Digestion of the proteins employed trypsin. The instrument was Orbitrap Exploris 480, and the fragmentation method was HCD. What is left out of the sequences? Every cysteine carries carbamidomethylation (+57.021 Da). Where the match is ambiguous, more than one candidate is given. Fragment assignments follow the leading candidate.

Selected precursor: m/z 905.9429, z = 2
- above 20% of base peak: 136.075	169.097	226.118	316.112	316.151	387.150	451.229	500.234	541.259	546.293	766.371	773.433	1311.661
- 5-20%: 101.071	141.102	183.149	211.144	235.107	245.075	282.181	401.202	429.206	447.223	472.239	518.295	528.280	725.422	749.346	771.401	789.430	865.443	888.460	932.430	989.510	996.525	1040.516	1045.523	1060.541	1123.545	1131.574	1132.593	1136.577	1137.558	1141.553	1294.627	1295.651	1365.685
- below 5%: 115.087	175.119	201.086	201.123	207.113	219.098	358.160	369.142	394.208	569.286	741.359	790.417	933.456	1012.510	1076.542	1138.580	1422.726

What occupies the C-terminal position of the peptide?
E, glutamate.

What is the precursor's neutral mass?
Neutral mass = 2 × (m/z − 1.00728) = 1809.871 Da.

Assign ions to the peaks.
mz,ion
387.150,b4
316.151,y3
766.371,y7
316.112,b3
541.259,y5
226.118,int PQ
1311.661,y12
546.293,int PTTFV
500.234,b5
451.229,int PQPQ
169.097,int PA
245.075,b2
282.181,int AIP
865.443,y8
447.223,int PTTF
211.144,int IP
1045.523,b10
1294.627,y12-NH3
183.149,int IP-CO
472.239,a5
141.102,int PA-CO
749.346,y7-NH3
101.071,Q immonium
1012.510,y9
219.098,y2
369.142,b4-H2O
201.086,y2-H2O
394.208,int PQPA

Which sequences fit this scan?
DEAAIPTTFVPQPQPAE
Estimated probability: 0.99
Likely also present: LSEAPM[+15.9949]GPVAATPLAYAATDPGLSLMR/3 at m/z 906.13, with y1 175.119, b2 201.123, b4 401.202, y7 773.433, y8 888.460, y9 989.510, y10 1060.541, y11 1131.574, b12 1141.553, y13 1365.685, b15 1422.726